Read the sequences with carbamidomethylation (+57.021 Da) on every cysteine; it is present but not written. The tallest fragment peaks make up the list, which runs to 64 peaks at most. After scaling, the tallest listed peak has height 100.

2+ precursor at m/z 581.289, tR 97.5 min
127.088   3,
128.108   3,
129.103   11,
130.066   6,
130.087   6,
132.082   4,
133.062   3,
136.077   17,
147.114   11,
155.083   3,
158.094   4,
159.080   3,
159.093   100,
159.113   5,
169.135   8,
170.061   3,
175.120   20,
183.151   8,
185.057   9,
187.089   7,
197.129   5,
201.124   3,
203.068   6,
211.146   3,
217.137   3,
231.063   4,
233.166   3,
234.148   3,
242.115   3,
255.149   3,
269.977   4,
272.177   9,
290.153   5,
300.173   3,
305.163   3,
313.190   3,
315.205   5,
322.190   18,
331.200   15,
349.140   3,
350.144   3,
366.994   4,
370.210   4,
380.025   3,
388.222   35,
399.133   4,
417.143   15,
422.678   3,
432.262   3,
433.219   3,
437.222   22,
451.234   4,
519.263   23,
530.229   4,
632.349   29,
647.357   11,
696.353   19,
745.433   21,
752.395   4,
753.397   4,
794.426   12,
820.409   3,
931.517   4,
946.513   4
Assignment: DDWLLMGPSK
Posterior probability: 99%
Modifications: none
Calculated monoisotopic mass: 1160.5536 Da
Backbone bonds with an ion: 8 of 9
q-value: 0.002
Protein: Egg-specific protein (693022, Q17219)
Organism: Bombyx mori
Neutral mass: 1160.563 Da
Termini: one end was not made by the enzyme
Peak identities: 127.088 -> int(GP-28); 129.103 -> y1-18; 130.087 -> y1-17; 147.114 -> y1; 155.083 -> int(GP); 159.093 -> immonium W; 203.068 -> a2; 231.063 -> b2; 234.148 -> y2; 242.115 -> int(GPS); 272.177 -> int(WL-28); 300.173 -> int(WL); 313.190 -> y3-18; 331.200 -> y3; 370.210 -> y4-18; 388.222 -> y4; 399.133 -> b3-18; 417.143 -> b3; 519.263 -> y5; 530.229 -> b4; 632.349 -> y6; 745.433 -> y7; 931.517 -> y8

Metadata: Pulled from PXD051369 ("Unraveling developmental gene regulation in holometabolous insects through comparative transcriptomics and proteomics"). The sample under study is from Bombyx mori. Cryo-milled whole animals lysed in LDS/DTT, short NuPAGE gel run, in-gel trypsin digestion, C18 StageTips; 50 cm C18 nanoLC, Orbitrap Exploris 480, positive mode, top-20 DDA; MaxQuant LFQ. Conditions of this sample: material: whole animal; time: egg, freshly laid (white); stage: egg. Protease: trypsin. Precursors were fragmented using HCD; instrument: Orbitrap Exploris 480.